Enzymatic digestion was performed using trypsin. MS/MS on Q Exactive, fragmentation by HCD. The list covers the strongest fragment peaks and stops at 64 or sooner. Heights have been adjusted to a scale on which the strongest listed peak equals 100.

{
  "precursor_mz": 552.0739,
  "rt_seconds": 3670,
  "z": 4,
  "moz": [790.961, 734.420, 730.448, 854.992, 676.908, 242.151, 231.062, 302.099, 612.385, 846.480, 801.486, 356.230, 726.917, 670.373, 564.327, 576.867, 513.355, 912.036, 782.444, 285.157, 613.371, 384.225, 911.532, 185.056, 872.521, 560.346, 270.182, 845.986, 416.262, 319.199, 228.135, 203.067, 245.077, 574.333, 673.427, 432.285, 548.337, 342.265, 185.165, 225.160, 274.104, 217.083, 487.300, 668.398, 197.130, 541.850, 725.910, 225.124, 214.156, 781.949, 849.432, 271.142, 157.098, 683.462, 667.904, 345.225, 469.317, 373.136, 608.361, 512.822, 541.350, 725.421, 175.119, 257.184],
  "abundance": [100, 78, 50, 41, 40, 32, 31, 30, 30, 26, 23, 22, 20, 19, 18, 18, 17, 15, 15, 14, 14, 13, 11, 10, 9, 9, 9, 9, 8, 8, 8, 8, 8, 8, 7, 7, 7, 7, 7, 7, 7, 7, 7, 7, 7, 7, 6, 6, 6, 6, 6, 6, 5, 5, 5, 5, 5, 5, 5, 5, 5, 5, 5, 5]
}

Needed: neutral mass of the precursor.
Neutral mass = 4 × (m/z − 1.00728) = 2204.266 Da.

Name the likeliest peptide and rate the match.
GGIGVIQIDEAALREGLPLRK
Match confidence: very strong, 99%
Other candidates: none

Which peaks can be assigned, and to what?
157.10 = internal GV, 214.16 = internal IQ-CO, 217.08 = internal DE-CO, 228.14 = b3, 242.15 = internal IQ, 245.08 = internal DE, 270.18 = internal IGV, 285.16 = b4, 356.23 = a5, 384.23 = b5, 513.36 = y4, 541.35 = y9^2+, 576.87 = y10^2+, 612.39 = y11^2+, 667.90 = y12-H2O^2+, 668.40 = y12-NH3^2+, 676.91 = y12^2+, 683.46 = y6, 725.42 = y13-H2O^2+, 725.91 = y13-NH3^2+, 734.42 = y13^2+, 781.95 = y14-H2O^2+, 782.44 = y14-NH3^2+, 790.96 = y14^2+, 845.99 = y15-H2O^2+, 846.48 = y15-NH3^2+, 854.99 = y15^2+, 911.53 = y16^2+, 912.04 = y16^2+ isotope

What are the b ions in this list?
b3, b4 and b5.